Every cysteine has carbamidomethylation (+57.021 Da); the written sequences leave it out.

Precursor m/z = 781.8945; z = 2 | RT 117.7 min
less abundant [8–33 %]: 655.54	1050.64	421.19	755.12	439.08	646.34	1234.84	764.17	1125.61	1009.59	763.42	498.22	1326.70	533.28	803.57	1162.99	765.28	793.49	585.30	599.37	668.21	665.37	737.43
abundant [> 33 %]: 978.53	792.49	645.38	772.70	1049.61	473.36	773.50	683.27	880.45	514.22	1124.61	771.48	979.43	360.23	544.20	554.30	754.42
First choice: AQENAAWFTALANR [confident, 99%]
Elemental formula: C69H103N21O21 | Calculated monoisotopic mass: 1561.7637 Da | Precursor mass error: +6.8 ppm | Bonds covered: 8 of 13 | Protein match: DNA polymerase III subunit delta (holA, P28630) | Position in protein: 120-133 | Protein's organism: Escherichia coli | Order not fixed by the main ion series: A1-E3, N4-A5, A12-R14
Annotated peaks: 360.23 -> y(3), 473.36 -> y(4), 514.22 -> b(5), 544.20 -> y(5), 585.30 -> b(6), 645.38 -> y(6), 646.34 -> y(6) M+1, 737.43 -> y(13)-18^2, 771.48 -> b(7), 772.70 -> precursor-18^2, 792.49 -> y(7), 793.49 -> y(7) M+1, 978.53 -> y(8), 979.43 -> y(8) M+1, 1049.61 -> y(9), 1050.64 -> y(9) M+1, 1234.84 -> y(11)

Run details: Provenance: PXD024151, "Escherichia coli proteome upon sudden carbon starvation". This sample is of Escherichia coli origin. Sample conditions: material: cells. Digestion enzyme: trypsin. Acquired on LTQ Orbitrap Elite with CID. MS2 resolution: low (0.5 m/z tolerance).